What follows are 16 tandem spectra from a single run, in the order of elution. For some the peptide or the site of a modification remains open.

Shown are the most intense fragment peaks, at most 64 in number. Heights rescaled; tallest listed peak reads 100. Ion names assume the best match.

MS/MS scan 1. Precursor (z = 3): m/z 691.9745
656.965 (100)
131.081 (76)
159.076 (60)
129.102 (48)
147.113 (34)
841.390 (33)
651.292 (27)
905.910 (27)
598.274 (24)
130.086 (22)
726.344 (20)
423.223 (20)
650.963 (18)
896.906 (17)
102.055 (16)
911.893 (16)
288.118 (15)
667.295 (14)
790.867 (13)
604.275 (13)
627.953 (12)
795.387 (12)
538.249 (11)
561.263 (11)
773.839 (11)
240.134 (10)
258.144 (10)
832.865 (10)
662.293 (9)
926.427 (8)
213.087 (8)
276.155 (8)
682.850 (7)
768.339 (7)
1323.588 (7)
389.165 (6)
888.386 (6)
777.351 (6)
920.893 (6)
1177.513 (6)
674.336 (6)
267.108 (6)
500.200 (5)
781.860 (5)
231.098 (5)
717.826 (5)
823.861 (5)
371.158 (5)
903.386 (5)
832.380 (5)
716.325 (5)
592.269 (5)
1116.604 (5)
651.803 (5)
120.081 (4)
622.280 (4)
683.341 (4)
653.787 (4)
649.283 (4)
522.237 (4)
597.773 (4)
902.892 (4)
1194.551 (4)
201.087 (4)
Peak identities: 131.081 a2+, 159.076 b2+, 129.102 y1-H2O+, 147.113 y1+, 130.086 y1-NH3+, 423.223 y3+, 102.055 imm. E, 288.118 b3+, 667.295 y5+, 795.387 y6+, 538.249 y4+, 258.144 y2-H2O+, 926.427 y7+, 276.155 y2+, 389.165 b4+, 500.200 b5-H2O+, 371.158 b4-H2O+, 120.081 imm. F, 649.283 y5-H2O+
Best match: SAETEK(cam)EMANMKEDFEK
Reliability: 50%
Competing matches: SAETEKE(cam)MANMKEDFEK - 10%; SAETEKEM(cam)ANMKEDFEK - 10%
Positional isomers that this scan does not fully resolve.

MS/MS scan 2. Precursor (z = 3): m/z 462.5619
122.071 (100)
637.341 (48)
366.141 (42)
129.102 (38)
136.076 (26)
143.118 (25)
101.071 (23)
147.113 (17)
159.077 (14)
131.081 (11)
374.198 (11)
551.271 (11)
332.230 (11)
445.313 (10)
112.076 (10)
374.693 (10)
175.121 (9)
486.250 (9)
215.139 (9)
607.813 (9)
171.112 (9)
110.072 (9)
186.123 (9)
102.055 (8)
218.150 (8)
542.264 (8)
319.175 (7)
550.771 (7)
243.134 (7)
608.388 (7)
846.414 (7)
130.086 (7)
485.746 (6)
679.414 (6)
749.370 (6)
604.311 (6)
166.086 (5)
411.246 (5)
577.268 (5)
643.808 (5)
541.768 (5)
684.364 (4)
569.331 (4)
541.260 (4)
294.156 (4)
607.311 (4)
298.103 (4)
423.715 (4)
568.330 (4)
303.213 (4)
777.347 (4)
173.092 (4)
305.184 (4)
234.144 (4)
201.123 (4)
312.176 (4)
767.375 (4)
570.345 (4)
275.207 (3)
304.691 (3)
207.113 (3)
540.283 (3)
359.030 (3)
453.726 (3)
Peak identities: 129.102 y1-H2O+, 147.113 y1+, 110.072 imm. H, 846.414 y8+, 130.086 y1-NH3+, 749.370 y7+, 643.808 y11++, 541.260 b9++, 423.715 y8++, 305.184 y3+, 234.144 y2+
Best match: VM(ox)K(fo)HPTDLDASK
Reliability: 20%
Competing matches: (fo)-VM(ox)KHPTDLDASK - 15%
Positional isomers that this scan does not fully resolve.

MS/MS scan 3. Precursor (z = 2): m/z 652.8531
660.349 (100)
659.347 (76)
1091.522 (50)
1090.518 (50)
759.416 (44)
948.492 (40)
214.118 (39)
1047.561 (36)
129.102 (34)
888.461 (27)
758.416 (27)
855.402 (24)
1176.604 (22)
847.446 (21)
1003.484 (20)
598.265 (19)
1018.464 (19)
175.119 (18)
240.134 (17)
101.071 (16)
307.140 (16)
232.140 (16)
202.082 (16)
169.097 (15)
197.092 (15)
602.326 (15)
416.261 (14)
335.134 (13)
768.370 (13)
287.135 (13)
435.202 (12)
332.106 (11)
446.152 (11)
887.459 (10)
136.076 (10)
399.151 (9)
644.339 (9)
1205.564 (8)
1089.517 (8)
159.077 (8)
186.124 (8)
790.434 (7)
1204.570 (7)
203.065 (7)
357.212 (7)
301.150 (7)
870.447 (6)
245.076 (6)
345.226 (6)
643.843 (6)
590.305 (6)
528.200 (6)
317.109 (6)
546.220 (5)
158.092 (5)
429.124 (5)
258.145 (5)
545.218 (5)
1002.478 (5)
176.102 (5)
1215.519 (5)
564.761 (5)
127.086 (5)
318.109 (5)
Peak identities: 948.492 y8+, 1047.561 y9+, 1176.604 y10+, 847.446 y7+, 175.119 y1+, 240.134 b2-H2O+, 101.071 imm. Q, 644.339 precursor-NH3++, 357.212 b3+, 643.843 precursor-H2O++, 590.305 y4+, 158.092 y1-NH3+, 258.145 b2+
Best match: KEVTGSIQLC(pam)R
Reliability: 70%

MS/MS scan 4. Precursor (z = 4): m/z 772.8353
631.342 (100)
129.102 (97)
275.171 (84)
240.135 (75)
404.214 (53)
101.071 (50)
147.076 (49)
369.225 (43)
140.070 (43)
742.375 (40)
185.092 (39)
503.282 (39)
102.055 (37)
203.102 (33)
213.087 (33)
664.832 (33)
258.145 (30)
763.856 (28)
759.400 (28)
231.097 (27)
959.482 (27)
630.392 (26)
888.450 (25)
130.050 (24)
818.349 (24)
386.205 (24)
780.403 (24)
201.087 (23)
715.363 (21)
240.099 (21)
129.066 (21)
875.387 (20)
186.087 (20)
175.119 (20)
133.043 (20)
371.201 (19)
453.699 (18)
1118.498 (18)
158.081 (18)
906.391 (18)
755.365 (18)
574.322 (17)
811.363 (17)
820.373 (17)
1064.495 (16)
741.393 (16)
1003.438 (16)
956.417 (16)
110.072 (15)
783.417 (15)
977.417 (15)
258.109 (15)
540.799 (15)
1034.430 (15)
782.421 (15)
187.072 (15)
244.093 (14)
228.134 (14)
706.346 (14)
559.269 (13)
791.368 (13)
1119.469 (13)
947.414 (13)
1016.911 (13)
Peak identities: 631.342 y6+, 275.171 y2+, 404.214 y3+, 101.071 imm. Q, 147.076 y1+, 742.375 y7-NH3+, 185.092 internal-PS, 503.282 y4+, 102.055 a1+, 203.102 a2+, 213.087 b2-H2O+, 258.145 y2-NH3+, 759.400 y7+, 231.097 b2+, 959.482 y9+, 888.450 y8+, 130.050 y1-NH3+, 386.205 y3-H2O+, 201.087 internal-AE, 240.099 internal-EQ-H2O, 129.066 y1-H2O+, 875.387 b8-H2O+, 186.087 internal-GQ, 371.201 y7-H2O++, 574.322 y5+, 811.363 y16-H2O++, 741.393 y7-H2O+, 1003.438 b9-H2O+, 110.072 imm. H, 258.109 internal-EQ, 244.093 internal-QD, 228.134 internal-GAV
Best match: ETPWHGQGQDQGQGPSQESAAEQGAVEKQ, carrying an aluminium ion in place of three protons (+23.958 Da) at an undetermined site
Reliability: 40%

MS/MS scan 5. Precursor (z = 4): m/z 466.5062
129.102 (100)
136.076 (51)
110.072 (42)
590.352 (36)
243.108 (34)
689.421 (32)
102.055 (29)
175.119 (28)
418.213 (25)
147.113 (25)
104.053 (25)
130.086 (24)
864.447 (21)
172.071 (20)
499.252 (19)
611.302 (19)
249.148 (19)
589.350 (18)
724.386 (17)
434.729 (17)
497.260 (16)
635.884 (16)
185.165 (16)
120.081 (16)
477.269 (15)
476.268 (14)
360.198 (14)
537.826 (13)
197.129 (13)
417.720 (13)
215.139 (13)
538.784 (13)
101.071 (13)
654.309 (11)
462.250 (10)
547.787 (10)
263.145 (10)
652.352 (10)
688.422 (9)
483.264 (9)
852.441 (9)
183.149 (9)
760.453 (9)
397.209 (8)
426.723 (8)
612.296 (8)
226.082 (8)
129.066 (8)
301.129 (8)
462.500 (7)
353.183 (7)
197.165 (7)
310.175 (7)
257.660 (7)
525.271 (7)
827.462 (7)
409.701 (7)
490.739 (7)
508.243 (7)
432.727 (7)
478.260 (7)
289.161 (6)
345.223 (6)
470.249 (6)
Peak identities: 129.102 a1+, 136.076 imm. Y, 110.072 imm. H, 102.055 imm. E, 147.113 y1+, 130.086 y1-NH3+, 864.447 y7+, 101.071 imm. Q, 654.309 y5+, 462.250 precursor-NH3++++, 397.209 y3+, 462.500 precursor-NH3++++ isotope, 310.175 y2+, 525.271 y4+, 508.243 y4-NH3+, 432.727 y7++
Best match: K(fo)IYHTSIKPLEQSYK
Reliability: 10%
Competing matches: KIYHTS(fo)IKPLEQSYK - 10%; (fo)-KIYHTSIKPLEQSYK - 5%; KIYHTSIK(fo)PLEQSYK - 5%
Positional isomers that this scan does not fully resolve.

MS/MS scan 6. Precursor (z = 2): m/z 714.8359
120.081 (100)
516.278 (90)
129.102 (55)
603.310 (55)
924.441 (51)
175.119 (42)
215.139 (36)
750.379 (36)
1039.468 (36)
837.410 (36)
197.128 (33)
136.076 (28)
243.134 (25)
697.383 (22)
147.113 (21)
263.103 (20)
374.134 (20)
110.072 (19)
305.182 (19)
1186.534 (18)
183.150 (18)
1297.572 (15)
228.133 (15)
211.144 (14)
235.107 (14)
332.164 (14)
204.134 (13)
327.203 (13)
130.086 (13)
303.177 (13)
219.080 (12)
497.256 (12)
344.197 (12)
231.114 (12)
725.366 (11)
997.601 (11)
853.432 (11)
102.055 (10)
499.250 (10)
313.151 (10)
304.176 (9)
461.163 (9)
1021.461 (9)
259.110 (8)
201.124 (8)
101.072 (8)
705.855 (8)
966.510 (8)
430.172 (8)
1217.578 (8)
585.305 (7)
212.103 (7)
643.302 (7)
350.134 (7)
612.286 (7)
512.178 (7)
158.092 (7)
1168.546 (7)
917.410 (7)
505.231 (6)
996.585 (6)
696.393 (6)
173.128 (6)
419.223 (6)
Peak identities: 120.081 imm. F, 516.278 y5+, 129.102 y1-H2O+, 603.310 y6+, 924.441 y9+, 215.139 a2+, 750.379 y7+, 1039.468 y10+, 837.410 y8+, 243.134 b2+, 147.113 y1+, 263.103 internal-FD, 305.182 y3+, 1186.534 y11+, 235.107 internal-SF, 204.134 y2+, 130.086 y1-NH3+, 499.250 y5-NH3+, 313.151 internal-PNT, 1021.461 y10-H2O+, 585.305 y6-H2O+, 212.103 internal-PN, 350.134 internal-FDS, 505.231 b4+, 419.223 y4+
Best match: (fo)-LTFDSSFSPNTGK
Reliability: 80%
Competing matches: LT(fo)FDSSFSPNTGK - 10%
Positional isomers that this scan does not fully resolve.

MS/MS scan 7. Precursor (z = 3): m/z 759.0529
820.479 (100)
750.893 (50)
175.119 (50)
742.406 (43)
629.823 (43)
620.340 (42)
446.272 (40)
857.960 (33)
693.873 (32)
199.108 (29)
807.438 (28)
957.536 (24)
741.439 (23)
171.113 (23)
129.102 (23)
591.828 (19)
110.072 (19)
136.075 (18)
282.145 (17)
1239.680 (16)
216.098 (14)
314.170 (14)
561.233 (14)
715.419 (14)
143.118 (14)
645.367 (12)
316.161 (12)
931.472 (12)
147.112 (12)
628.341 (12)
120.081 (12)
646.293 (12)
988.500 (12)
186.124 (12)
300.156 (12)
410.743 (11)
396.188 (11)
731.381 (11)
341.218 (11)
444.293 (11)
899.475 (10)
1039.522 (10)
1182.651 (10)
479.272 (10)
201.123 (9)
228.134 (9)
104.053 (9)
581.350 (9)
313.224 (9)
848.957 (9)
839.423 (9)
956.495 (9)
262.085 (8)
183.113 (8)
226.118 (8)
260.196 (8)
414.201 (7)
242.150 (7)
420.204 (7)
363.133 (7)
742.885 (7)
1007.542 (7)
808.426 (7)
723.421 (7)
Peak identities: 820.479 y8+, 750.893 y14++, 175.119 y1+, 620.340 y12++, 857.960 y16++, 693.873 y13++, 199.108 b2+, 807.438 y15++, 957.536 y9+, 171.113 a2+, 591.828 y11++, 110.072 imm. H, 282.145 b3-H2O+, 1239.680 y12+, 216.098 internal-TN, 561.233 b5+, 931.472 y17++, 120.081 imm. F, 988.500 y18++, 300.156 b3+, 410.743 y8++, 396.188 b4-H2O+, 444.293 y4+, 899.475 y17-CH4SO++, 1182.651 y11+, 479.272 y9++, 201.123 internal-VT, 228.134 internal-LN, 104.053 imm. M, 581.350 y5+, 848.957 y16-H2O++, 956.495 y18-CH4SO++, 262.085 internal-NM(ox), 183.113 internal-VT-H2O, 226.118 internal-PQ, 414.201 b4+, 363.133 internal-TNM(ox), 723.421 y7+
Best match: (fo)-AVTNM(ox)TLNFGPQHPAAHGVLR
Reliability: 80%
Competing matches: AVT(fo)NM(ox)TLNFGPQHPAAHGVLR - 5%
Positional isomers that this scan does not fully resolve.

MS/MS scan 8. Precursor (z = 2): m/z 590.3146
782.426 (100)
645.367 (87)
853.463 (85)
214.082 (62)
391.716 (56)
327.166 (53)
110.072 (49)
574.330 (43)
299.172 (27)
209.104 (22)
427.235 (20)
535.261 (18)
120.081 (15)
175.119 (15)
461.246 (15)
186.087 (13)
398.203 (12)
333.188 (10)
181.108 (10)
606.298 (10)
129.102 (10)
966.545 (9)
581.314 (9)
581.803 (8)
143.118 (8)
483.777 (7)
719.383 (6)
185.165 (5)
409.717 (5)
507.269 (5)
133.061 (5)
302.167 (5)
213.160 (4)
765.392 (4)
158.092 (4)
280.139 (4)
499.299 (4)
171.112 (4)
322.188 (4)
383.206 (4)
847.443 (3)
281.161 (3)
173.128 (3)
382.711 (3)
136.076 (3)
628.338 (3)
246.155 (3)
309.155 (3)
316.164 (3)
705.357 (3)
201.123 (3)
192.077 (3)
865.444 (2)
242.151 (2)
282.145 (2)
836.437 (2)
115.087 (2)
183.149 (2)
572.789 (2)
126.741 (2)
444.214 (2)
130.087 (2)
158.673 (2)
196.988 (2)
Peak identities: 782.426 y7+, 645.367 y6+, 853.463 y8+, 214.082 b2+, 391.716 y7++, 327.166 b3+, 110.072 imm. H, 574.330 y5+, 299.172 a3+, 209.104 internal-AH, 427.235 y8++, 535.261 b5+, 175.119 y1+, 461.246 y4+, 186.087 a2+, 398.203 b4+, 333.188 y3+, 181.108 internal-AH-CO, 606.298 b6+, 966.545 y9+, 581.314 precursor-H2O++, 581.803 precursor-NH3++, 483.777 y9++, 719.383 b7+, 507.269 a5+, 765.392 y7-NH3+, 158.092 y1-NH3+, 280.139 internal-AHA, 322.188 internal-LAH, 383.206 y7-NH3++, 847.443 b8+, 382.711 y7-H2O++, 628.338 y6-NH3+, 246.155 y2+, 309.155 b3-H2O+, 316.164 y3-NH3+, 242.151 internal-LQ, 836.437 y8-NH3+
Best match: (fo)-NALAHALQSAR
Reliability: 90%
Modified residues: formylation on the N-terminus

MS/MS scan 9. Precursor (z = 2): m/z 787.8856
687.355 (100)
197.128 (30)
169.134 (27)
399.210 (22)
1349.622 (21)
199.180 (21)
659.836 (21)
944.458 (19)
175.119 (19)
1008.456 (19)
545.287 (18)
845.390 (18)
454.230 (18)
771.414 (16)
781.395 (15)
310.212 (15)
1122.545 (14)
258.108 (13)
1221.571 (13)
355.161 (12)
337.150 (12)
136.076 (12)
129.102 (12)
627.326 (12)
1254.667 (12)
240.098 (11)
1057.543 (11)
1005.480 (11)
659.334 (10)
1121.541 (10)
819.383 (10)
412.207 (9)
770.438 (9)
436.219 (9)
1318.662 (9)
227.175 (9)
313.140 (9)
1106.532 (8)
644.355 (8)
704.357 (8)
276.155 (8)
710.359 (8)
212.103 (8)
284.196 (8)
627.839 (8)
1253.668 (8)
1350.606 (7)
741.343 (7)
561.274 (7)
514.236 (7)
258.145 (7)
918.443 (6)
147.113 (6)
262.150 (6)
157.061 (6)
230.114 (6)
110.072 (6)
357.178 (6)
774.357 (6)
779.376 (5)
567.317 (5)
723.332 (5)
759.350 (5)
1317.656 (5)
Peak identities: 399.210 y3+, 944.458 y8-CH4SO+, 175.119 y1+, 1008.456 y8+, 845.390 y7+, 454.230 b4+, 781.395 y7-CH4SO+, 310.212 internal-PVL, 258.108 b2+, 355.161 b3+, 337.150 b3-H2O+, 136.076 imm. Y, 627.326 y5+, 1254.667 y11-CH4SO+ isotope, 240.098 b2-H2O+, 1057.543 y9-CH4SO+, 659.334 y11++, 1121.541 y9+, 436.219 b4-H2O+, 710.359 y6-CH4SO+, 1253.668 y11-CH4SO+, 561.274 y9++, 514.236 y4+, 262.150 y2+, 157.061 b1+, 230.114 a2+, 110.072 imm. H, 774.357 y6+, 779.376 precursor-NH3++, 567.317 b5+, 1317.656 y11+
Best match: (fo)-QTPVLYAM(ox)LDHSR
Reliability: 90%
Modified residues: formylation on the N-terminus and oxidation on M8

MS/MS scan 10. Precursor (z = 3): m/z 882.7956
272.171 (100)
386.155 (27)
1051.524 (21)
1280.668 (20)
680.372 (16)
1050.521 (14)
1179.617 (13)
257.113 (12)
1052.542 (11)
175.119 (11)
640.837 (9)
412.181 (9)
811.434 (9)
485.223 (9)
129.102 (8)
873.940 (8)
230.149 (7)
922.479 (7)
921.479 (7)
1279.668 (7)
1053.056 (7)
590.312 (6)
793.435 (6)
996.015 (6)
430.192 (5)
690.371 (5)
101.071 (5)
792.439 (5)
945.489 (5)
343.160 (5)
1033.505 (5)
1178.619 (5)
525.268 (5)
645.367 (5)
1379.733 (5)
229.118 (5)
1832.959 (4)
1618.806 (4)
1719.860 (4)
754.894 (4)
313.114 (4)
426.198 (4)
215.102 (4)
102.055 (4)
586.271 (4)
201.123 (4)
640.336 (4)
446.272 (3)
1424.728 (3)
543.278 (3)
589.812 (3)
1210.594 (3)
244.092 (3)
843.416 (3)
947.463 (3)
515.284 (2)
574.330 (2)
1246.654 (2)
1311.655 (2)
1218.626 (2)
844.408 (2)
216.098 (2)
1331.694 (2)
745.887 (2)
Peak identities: 272.171 y2+, 680.372 y6+, 175.119 y1+, 412.181 b4-H2O+, 811.434 y22+++, 996.015 y18++, 430.192 b4+, 101.071 imm. Q, 945.489 y17++, 343.160 b3+, 1033.505 y9+, 525.268 b5-H2O+, 1832.959 y16+, 215.102 b2+, 102.055 imm. E, 201.123 internal-SI, 543.278 b5+, 244.092 internal-DQ, 515.284 a5+, 1218.626 y10+, 216.098 internal-QS, 1331.694 y11+
Best match: VDQSILTGESVSVIK(cam)HTDPVPDPR
Reliability: 90%
Modified residues: carbamidomethylation on K15

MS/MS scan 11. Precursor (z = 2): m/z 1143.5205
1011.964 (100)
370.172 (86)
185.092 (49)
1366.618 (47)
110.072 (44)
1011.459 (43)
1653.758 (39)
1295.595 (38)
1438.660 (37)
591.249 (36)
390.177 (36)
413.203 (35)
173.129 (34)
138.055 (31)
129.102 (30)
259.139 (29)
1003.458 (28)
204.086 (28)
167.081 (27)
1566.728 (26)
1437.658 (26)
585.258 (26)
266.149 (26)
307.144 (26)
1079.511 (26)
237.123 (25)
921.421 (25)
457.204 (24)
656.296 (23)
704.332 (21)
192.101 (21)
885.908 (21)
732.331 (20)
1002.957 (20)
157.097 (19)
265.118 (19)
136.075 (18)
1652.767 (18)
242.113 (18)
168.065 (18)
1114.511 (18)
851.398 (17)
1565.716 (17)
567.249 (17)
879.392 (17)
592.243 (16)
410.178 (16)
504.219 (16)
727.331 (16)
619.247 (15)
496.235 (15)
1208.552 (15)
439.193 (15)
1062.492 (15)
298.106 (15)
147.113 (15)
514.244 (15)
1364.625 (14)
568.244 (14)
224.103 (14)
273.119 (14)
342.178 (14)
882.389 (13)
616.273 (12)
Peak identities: 1011.964 y20++ isotope, 370.172 internal-PSGQ, 1366.618 y12+, 110.072 imm. H, 1011.459 y20++, 1295.595 y11+, 1438.660 y13+ isotope, 591.249 y5+, 390.177 y3+, 1003.458 y20-NH3++ isotope, 1566.728 y15+ isotope, 1437.658 y13+, 1079.511 y9+, 237.123 a2+, 457.204 internal-PSGQS, 704.332 y6+, 1002.957 y20-NH3++, 265.118 b2+, 136.075 imm. Y, 1652.767 y16+, 242.113 internal-PSG, 851.398 y7+, 1565.716 y15+, 410.178 internal-SNHA, 504.219 y4+, 1208.552 y10+, 1062.492 y9-NH3+, 224.103 internal-PSG-H2O, 273.119 internal-SGQ, 882.389 y17-NH3++, 616.273 b6-H2O+
Best match: YTPSGQSGAAASES(fo)LFISNHAY
Reliability: 80%
Competing matches: YTPSGQSGAAASESLFIS(fo)NHAY - 5%
Positional isomers that this scan does not fully resolve.

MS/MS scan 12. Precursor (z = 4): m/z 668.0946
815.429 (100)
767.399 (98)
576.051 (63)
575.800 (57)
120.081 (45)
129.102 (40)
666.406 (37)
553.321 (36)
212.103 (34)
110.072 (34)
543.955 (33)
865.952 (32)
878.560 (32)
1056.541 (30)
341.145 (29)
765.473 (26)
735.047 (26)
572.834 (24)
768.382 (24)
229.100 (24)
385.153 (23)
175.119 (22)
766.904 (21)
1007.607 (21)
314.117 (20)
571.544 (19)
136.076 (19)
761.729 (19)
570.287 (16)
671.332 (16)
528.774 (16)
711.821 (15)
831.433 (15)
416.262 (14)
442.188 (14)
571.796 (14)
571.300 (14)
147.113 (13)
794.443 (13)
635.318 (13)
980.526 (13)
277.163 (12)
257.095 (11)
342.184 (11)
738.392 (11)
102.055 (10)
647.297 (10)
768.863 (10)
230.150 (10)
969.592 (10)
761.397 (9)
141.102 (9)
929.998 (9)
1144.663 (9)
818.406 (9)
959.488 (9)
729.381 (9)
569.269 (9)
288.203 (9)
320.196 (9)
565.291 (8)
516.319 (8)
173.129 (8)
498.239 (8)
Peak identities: 120.081 imm. F, 666.406 y5+, 553.321 y4+, 110.072 imm. H, 878.560 y7+, 765.473 y6+, 175.119 y1+, 416.262 y3+, 277.163 y4++, 102.055 imm. E, 569.269 b10-NH3++, 288.203 y2+
Best match: C(cam)IVPNEN(deam)KTPGVMDSFLVLHQLR at M+1
Reliability: 45%
Competing matches: C(cam)IVPN(deam)ENKTPGVMDSFLVLHQLR at M+1 - 45%

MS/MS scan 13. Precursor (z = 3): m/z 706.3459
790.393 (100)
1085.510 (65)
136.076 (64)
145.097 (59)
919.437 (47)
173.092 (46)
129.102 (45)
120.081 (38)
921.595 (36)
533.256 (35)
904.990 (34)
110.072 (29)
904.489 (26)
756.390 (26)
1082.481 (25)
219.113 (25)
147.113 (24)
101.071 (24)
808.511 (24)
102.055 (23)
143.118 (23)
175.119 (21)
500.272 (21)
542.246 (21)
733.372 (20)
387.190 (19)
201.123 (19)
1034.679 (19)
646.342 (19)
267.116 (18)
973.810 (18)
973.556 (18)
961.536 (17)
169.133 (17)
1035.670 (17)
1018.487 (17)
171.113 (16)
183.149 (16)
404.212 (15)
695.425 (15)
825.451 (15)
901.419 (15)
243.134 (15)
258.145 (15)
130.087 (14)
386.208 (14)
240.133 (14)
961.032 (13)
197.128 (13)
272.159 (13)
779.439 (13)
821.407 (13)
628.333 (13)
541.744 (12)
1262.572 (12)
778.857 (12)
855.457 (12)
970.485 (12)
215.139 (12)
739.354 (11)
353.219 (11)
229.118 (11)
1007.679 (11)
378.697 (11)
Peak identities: 790.393 y7+, 1085.510 b9+, 919.437 y8+, 129.102 y1-H2O+, 533.256 y4+, 756.390 b6+, 147.113 y1+, 101.071 imm. Q, 102.055 a1+, 500.272 b4+, 733.372 y6+, 387.190 y3-NH3+, 646.342 y5+, 404.212 y3+, 901.419 y8-H2O+, 258.145 b2+, 130.087 y1-NH3+, 240.133 b2-H2O+, 628.333 b5+, 1262.572 y11+, 855.457 b7+, 970.485 b8+, 353.219 b3-H2O+, 378.697 b6++
Best match: (fo)-TKLEQQVDDLEGSLEQEK
Reliability: 70%
Competing matches: T(fo)KLEQQVDDLEGSLEQEK - 20%
Positional isomers that this scan does not fully resolve.

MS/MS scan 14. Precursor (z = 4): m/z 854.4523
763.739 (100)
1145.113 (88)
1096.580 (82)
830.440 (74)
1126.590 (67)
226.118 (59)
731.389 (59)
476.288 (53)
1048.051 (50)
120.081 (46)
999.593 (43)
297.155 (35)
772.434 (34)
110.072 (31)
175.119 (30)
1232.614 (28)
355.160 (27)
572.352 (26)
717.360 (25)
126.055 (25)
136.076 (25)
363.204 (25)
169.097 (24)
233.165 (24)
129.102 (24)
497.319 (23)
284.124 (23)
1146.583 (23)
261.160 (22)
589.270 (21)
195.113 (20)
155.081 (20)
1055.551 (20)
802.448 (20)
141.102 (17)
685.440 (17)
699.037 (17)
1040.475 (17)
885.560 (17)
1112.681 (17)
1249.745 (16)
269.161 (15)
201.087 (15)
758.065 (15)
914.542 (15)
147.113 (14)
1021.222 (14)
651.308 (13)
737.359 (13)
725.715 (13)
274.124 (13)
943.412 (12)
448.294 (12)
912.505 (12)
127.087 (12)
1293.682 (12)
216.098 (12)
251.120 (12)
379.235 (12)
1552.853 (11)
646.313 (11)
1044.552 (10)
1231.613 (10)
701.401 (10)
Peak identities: 763.739 y21+++, 1145.113 y21++, 1096.580 y20++, 830.440 b9+, 1126.590 b13+, 226.118 internal-PAG, 731.389 y20+++, 476.288 internal-PPPAL, 1048.051 y19++, 999.593 y9+, 297.155 internal-PAGA, 110.072 imm. H, 175.119 y1+, 355.160 b4+, 572.352 y5+, 717.360 b8+, 363.204 internal-APPP, 169.097 internal-AP, 497.319 y4-H2O+, 284.124 b3+, 195.113 internal-PP, 155.081 b2+, 1055.551 b12+, 802.448 a9+, 141.102 internal-AP-CO, 685.440 y6+, 699.037 y19+++, 885.560 y8+, 1112.681 y10+, 1249.745 y11+, 201.087 internal-EA, 912.505 y17++, 127.087 a2+, 379.235 internal-PPAL, 1552.853 y14+, 646.313 b7+, 1044.552 y31+++
Best match: GPEAPPPALPAGAPPPC(pam)TAVTSDHLNSLLGNILR
Reliability: 70%

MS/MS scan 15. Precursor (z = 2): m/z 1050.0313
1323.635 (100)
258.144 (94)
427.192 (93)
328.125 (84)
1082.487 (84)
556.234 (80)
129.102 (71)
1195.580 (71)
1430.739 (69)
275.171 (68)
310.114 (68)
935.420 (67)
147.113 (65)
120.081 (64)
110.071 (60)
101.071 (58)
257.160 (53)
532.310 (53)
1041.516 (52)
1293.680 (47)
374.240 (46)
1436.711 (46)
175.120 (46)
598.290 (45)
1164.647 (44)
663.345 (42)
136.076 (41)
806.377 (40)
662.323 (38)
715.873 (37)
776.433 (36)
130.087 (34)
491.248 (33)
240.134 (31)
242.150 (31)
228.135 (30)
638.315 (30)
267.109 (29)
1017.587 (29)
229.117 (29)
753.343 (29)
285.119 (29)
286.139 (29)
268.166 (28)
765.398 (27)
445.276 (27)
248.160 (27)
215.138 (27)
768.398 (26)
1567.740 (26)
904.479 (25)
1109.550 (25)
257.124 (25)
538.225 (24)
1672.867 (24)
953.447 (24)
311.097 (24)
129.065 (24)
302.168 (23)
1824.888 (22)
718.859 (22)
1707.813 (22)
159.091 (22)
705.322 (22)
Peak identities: 1323.635 b11+, 258.144 y2-NH3+, 427.192 b4+, 328.125 b3+, 1082.487 b9+, 556.234 b5+, 129.102 y1-H2O+, 1195.580 b10+, 1430.739 y12+, 275.171 y2+, 310.114 b3-H2O+, 935.420 b8+, 147.113 y1+, 120.081 imm. F, 110.071 imm. H, 101.071 imm. Q, 257.160 y2-H2O+, 532.310 y5+, 1041.516 precursor-NH3++, 1293.680 y11+, 374.240 y3+, 1436.711 b12+, 598.290 b10++, 1164.647 y10+, 663.345 y6+, 806.377 b7+, 662.323 b11++, 715.873 y12++, 776.433 y7+, 130.087 y1-NH3+, 242.150 internal-LQ, 228.135 internal-QV, 267.109 internal-HE, 1017.587 y9+, 229.117 internal-VE, 445.276 y4+, 1567.740 b13+, 904.479 y8+, 538.225 b5-H2O+, 1672.867 y14+, 311.097 b3-NH3+, 1824.888 b16+, 718.859 b12++, 1707.813 b15-H2O+
Best match: (fo)-NGQVELHEFLQLMSAVQK
Reliability: 55%

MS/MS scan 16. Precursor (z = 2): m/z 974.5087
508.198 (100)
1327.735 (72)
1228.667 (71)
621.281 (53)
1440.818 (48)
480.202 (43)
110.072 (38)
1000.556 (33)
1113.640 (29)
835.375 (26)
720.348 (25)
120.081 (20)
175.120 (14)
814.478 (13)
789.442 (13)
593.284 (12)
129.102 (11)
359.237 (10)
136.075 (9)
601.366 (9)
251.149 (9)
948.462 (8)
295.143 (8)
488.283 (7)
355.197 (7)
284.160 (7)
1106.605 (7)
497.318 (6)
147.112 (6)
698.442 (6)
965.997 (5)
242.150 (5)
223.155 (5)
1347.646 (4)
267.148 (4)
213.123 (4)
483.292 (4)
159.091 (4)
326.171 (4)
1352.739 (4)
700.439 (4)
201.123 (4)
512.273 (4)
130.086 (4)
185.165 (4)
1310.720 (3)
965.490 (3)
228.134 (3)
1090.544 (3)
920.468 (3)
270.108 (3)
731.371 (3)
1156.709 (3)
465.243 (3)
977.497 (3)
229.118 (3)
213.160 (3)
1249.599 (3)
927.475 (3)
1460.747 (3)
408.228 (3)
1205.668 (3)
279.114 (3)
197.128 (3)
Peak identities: 508.198 b4+, 1327.735 y11+, 1228.667 y10+, 621.281 b5+, 1440.818 y12+, 480.202 a4+, 110.072 imm. H, 1000.556 y8+, 1113.640 y9+, 835.375 b7+, 720.348 b6+, 175.120 y1+, 814.478 y7+, 789.442 y13++, 593.284 a5+, 359.237 y3+, 601.366 y5+, 251.149 internal-LH, 948.462 b8+, 488.283 y4+, 965.997 precursor-NH3++, 223.155 internal-LH-CO, 1347.646 b11+, 159.091 imm. W, 700.439 y6+, 201.123 internal-DI-CO, 185.165 internal-LV-CO, 1310.720 y11-NH3+, 920.468 a8+, 465.243 internal-HLVD, 229.118 internal-DI, 213.160 internal-LV
Best match: C(cam)N(-nh3)LHLVDIWNVIEALR
Reliability: 75%

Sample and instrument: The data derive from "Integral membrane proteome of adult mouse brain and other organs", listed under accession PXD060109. Material from Mus musculus was analysed. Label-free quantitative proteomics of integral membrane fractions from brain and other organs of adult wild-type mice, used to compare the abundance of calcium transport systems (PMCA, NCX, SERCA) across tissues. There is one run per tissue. The sample: genotype: wild type; material: skeletal muscle; extract: integral membrane fraction (carbonate-extracted); time: adult. The digesting enzyme was trypsin.